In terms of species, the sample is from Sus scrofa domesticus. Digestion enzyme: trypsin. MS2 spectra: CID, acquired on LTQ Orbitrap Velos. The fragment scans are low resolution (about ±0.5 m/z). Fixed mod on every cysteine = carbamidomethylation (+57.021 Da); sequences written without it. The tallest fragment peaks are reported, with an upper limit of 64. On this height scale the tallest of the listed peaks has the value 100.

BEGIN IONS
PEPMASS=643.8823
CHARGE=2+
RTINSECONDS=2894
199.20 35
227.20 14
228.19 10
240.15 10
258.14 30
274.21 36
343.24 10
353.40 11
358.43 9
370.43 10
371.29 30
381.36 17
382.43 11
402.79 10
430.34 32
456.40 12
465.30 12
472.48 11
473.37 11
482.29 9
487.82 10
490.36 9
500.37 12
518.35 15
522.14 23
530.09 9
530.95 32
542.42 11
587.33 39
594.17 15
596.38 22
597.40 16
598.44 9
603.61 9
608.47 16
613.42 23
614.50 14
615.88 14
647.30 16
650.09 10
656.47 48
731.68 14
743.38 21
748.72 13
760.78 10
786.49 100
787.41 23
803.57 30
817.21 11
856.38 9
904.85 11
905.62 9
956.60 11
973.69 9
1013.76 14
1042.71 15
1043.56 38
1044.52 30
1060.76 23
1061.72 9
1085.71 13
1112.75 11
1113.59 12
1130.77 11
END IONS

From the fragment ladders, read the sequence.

A precursor at m/z 643.8823 with charge 2+ means a neutral mass of 1285.750 Da.

Stepping through the y ions from the C-terminus, beginning from water plus a proton (19.018):
y2 274.21: +255.19 = a mass that would fit R + V
y3 430.34: +156.13 = R
y5 656.47: +226.13 = a mass that would fit E + P, or L/I + L/I
y6 803.57: +147.10 = F
y8 973.69: +170.12 = a mass that would fit A + V, or G + L/I
y9 1060.76: +87.07 = S
From the last y ion to the intact peptide (MH+): 226.00 = a mass that would fit E + P, or L/I + L/I

Beginning at a proton (1.007), read the b ions from the N-terminus:
b2 227.20: +226.19 = a mass that would fit E + P, or L/I + L/I
b4 371.29: +144.09 = a mass that would fit G + S
b ion 1013.76: +642.47 = a gap (residues unknown)
b ion 1112.75: +98.99 = V
From the last b ion up to MH+ less water: 156.00 = R

Across the two ladders, b 371.29 to the complement of y 973.69: 57.22 = G
Across the two ladders, b 371.29 to the complement of y 803.57: 112.90 = L/I

Together the steps give [226.19 Da]SGLF[226.13 Da]RVR, with each open stretch written as its mass. Leu and Ile weigh the same, so both are written L.

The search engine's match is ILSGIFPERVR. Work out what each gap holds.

IL weighs 226.168, for the gap of 226.19.
PE weighs 226.095, for the gap of 226.13.
The whole peptide comes to 1285.751 Da, against 1285.750 measured.

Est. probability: 0.99
Peaks accounted for:
y6-NH3: 786.49
y5: 656.47
y10^2+: 587.33
y2: 274.21
a2: 199.20
y9^2+: 530.95
y3: 430.34
b4: 371.29
y6: 803.57
b6-H2O: 613.42
y9: 1060.76
y6-NH3 M+1: 787.41
b9: 1013.76
b2: 227.20
a5: 456.40
b10: 1112.75
y8-NH3: 956.60
a4: 343.24
y9 M+1: 1061.72
y8: 973.69